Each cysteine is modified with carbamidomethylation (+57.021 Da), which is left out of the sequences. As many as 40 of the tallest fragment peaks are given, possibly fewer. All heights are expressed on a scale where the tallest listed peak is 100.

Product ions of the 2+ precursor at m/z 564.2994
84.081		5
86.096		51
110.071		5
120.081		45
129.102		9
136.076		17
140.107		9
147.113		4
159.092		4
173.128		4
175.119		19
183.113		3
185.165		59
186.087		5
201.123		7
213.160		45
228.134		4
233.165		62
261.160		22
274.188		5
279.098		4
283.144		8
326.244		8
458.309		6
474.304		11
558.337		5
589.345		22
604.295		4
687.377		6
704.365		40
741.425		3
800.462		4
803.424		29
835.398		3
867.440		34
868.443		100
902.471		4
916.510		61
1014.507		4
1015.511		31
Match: IFYDMK[Propionyl]VR
Match confidence: 90%
Modified residues: propionylation on K6; Formula: C53H82N12O13S; Theoretical neutral mass: 1126.5845 Da; Bond coverage: 6 of 7; Residues whose order the peaks leave open: Y3-D4
Assignments:
Imm-L/I	86.096
Imm-F	120.081
Imm-Y	136.076
y1	175.119
a2	233.165
b2	261.160
y2	274.188
internal YD	279.098
y3	458.309
y4	589.345
y6	867.440
y7	1014.507

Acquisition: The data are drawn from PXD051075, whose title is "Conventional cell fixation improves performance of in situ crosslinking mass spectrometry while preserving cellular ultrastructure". The study's record names Escherichia coli and Homo sapiens. Sample conditions: strain: A549; material: cells; treatment: no fixation; dose: 1 mM labeling reagent; time: 30 min labeling; medium: Ham's F-12K with 10% FBS. Enzyme used for proteolysis: trypsin. Run on Orbitrap Eclipse, fragmented with HCD.